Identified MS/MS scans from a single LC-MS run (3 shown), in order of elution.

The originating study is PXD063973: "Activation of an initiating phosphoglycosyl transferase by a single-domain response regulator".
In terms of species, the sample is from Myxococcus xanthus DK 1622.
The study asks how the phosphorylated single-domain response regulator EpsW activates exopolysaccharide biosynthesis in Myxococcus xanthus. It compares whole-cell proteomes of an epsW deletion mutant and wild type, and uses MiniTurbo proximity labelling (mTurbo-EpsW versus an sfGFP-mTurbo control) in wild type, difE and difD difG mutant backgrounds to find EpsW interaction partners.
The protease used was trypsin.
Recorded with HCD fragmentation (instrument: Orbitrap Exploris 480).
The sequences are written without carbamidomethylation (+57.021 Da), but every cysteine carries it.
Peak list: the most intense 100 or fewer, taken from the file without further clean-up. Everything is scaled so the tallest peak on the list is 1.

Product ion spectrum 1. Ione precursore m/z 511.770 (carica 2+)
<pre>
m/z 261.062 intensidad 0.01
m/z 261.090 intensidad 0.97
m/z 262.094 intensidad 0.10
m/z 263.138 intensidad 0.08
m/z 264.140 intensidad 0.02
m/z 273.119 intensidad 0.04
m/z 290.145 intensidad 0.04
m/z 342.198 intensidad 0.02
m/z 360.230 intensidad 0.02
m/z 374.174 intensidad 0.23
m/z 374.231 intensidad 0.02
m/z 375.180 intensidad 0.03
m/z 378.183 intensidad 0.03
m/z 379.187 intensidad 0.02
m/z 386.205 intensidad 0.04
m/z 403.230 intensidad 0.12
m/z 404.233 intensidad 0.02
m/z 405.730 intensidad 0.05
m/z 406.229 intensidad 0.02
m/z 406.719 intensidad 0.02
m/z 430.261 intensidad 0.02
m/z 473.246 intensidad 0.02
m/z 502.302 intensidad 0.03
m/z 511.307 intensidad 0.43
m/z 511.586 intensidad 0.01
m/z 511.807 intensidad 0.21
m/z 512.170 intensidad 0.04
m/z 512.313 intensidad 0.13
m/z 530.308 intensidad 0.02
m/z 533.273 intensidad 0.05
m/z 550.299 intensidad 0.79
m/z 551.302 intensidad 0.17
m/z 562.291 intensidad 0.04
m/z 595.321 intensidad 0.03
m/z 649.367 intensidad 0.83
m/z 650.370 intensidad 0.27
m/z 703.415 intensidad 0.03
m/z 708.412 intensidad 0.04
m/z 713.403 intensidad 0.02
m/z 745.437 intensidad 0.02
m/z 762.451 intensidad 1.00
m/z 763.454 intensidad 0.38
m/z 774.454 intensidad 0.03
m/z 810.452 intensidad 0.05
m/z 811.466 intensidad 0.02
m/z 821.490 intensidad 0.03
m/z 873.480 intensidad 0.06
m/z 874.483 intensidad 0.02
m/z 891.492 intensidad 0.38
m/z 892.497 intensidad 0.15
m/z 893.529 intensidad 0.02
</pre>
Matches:
  MEIVFLDR (high, 99%)
Modifications: none
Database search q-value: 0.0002
Species: Myxococcus xanthus
Observed mass: 1021.525 Da
Assignments: 261.090 is b2 | 262.094 is b2 13C | 273.119 is y2-NH3 | 290.145 is y2 | 360.230 is internal IVF | 374.174 is b3 | 375.180 is b3 13C | 386.205 is y3-NH3 | 403.230 is y3 | 404.233 is y3 13C | 473.246 is b4 | 533.273 is y4-NH3 | 550.299 is y4 | 551.302 is y4 13C | 649.367 is y5 | 650.370 is y5 13C | 762.451 is y6 | 763.454 is y6 13C | 873.480 is y7-H2O | 874.483 is y7-H2O 13C | 891.492 is y7 | 892.497 is y7 13C

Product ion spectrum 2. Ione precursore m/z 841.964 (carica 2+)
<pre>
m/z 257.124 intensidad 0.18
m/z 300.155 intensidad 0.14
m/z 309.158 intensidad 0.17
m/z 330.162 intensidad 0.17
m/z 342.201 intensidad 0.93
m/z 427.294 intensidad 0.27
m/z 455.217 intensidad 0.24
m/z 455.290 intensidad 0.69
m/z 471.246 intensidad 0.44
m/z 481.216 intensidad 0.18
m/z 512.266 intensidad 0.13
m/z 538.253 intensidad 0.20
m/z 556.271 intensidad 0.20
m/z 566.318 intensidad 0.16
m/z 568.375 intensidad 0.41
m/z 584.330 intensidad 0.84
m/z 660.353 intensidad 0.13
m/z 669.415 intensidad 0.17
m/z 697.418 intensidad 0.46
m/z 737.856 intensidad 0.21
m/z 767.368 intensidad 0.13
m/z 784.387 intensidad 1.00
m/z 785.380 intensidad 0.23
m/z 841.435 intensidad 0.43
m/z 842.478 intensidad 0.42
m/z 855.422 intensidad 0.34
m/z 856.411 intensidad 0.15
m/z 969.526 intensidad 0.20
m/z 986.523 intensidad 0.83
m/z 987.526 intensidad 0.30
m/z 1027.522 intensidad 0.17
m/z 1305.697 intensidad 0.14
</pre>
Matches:
  LLDILEPTQQTLDAL (fairly high, 90%)
Modifications: none
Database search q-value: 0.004
Species: Myxococcus xanthus
Observed mass: 1681.913 Da
Assignments: 300.155 is y3-H2O | 342.201 is b3 | 427.294 is a4 | 455.290 is b4 | 471.246 is internal DILE | 568.375 is b5 | 697.418 is b6 | 986.523 is y9 | 987.526 is y9 13C

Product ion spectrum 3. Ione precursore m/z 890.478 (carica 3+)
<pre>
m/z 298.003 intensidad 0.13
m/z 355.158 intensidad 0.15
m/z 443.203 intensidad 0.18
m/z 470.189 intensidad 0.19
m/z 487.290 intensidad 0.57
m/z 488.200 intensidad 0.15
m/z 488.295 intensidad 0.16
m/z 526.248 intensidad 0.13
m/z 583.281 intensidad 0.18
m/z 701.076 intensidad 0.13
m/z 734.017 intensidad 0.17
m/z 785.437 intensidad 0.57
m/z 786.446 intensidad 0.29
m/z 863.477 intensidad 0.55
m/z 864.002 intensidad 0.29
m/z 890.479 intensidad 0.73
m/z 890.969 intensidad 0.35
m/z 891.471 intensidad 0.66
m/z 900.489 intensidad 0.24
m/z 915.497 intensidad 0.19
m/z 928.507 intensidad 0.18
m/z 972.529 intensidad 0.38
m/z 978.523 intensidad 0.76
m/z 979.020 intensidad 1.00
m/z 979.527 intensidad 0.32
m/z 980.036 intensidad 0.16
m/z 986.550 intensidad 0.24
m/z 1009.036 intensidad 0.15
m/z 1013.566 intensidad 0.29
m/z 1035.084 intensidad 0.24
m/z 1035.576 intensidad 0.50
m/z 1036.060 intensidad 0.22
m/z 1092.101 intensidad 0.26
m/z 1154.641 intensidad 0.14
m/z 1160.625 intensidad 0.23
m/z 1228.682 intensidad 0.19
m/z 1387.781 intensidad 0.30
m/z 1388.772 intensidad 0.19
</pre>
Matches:
  LDDGSLLTEGPAIVQFLADQVPDKK (fairly high, 90%)
Modifications: none
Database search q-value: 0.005
Species: Myxococcus xanthus
Observed mass: 2668.412 Da
Assignments: 470.189 is b5-H2O | 487.290 is y4 | 488.200 is b5 | 488.295 is y4 13C | 583.281 is b6-H2O | 863.477 is y16 2+ | 890.479 is prec 3+ | 900.489 is y8 | 978.523 is y18 2+ | 979.020 is y18 2+ 13C | 979.527 is y18 2+ 13C2 | 980.036 is y18 2+ 13C3 | 1013.566 is y9 | 1035.084 is y19 2+ | 1035.576 is y19 2+ 13C | 1154.641 is y22-H2O 2+ | 1160.625 is y10 | 1387.781 is y12